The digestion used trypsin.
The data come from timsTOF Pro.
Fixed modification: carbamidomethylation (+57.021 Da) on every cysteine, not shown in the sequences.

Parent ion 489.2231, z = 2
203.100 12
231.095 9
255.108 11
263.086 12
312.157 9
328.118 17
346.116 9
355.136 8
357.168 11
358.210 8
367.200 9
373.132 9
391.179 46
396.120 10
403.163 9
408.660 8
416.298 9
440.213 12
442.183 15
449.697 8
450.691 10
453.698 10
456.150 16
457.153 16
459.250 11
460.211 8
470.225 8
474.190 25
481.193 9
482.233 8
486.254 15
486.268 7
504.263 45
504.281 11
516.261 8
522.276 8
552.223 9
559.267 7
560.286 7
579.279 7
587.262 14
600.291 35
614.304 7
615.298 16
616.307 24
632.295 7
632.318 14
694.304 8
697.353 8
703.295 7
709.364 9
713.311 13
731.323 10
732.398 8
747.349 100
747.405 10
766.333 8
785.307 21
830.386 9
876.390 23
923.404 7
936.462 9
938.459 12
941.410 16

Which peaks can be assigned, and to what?
263.086 → y(2) +DE
391.179 → y(3) +K
504.263 → y(4) +L
632.318 → y(5) +Q
747.349 → y(6) +D
876.390 → y(7) +E
231.095 → b(2) +TE
346.116 → b(3) +D
587.262 → b(5) +QL
830.386 → b(7) +KD
486.254 → y(4)-H2O
614.304 → y(5)-H2O
615.298 → y(5)-NH3
328.118 → b(3)-H2O
457.153 → b(4)-NH3
697.353 → b(6)-H2O
203.100 → a(2)
559.267 → a(5)
373.132 → int EDQ

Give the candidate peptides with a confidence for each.
TEDQLKDE
Confidence: 99%